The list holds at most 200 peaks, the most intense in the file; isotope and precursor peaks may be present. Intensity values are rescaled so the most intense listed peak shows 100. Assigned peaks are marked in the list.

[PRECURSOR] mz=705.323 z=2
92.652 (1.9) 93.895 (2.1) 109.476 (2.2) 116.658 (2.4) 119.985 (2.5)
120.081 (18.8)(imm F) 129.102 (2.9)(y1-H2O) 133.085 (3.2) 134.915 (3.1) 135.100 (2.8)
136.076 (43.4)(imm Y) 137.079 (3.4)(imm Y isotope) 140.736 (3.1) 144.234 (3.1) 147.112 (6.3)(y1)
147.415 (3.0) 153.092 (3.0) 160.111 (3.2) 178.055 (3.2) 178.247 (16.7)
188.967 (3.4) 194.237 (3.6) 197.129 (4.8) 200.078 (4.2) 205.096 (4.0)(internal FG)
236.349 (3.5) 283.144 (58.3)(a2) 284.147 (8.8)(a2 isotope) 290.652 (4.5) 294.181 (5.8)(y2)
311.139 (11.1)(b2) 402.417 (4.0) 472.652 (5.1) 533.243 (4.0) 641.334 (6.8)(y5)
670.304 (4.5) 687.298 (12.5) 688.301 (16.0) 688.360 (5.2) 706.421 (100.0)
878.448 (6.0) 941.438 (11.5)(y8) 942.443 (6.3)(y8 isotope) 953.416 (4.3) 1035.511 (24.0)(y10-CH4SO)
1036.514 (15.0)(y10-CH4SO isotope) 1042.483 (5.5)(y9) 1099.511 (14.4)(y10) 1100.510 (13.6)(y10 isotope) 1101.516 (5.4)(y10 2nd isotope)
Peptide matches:
1. YFGTGNESM(+15.99)LFK (very strong, 99%)
PTMs: oxidation on M9; Molecular formula: C64H92N14O20S; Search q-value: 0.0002

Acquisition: The biological material was derived from Prevotella intermedia ATCC 25611 = DSM 20706. Conditions of this sample: strain: ATCC 25611. The proteins had been digested by trypsin. Recorded on Orbitrap Fusion Lumos.